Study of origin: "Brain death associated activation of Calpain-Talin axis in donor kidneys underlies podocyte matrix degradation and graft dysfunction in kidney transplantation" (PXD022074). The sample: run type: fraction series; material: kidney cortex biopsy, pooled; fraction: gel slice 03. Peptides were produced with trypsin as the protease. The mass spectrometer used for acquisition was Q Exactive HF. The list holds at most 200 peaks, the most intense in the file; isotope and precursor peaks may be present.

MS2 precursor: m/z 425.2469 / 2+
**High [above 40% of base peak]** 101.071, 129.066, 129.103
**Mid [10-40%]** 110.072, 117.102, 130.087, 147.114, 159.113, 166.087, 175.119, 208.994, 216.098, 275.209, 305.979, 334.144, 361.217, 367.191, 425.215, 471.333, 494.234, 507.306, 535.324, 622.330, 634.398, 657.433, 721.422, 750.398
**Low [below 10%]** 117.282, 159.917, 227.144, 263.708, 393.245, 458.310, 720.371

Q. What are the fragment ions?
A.
ion	m/z
y1	147.114
y2	275.209
y4	535.324
y5	634.398
y6	721.422
y6^2+	361.217
b2	129.066
b3	216.098
y1-H2O	129.103
y1-NH3	130.087
y4-CH4SO	471.333
y6-CH4SO	657.433
a2	101.071
precursor-CH4SO^2+	393.245
int. SVM[+15.9949]	334.144

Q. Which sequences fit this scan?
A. GASVM[+15.9949]IKK [firm]

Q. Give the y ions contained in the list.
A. y1, y2, y4, y5 and y6.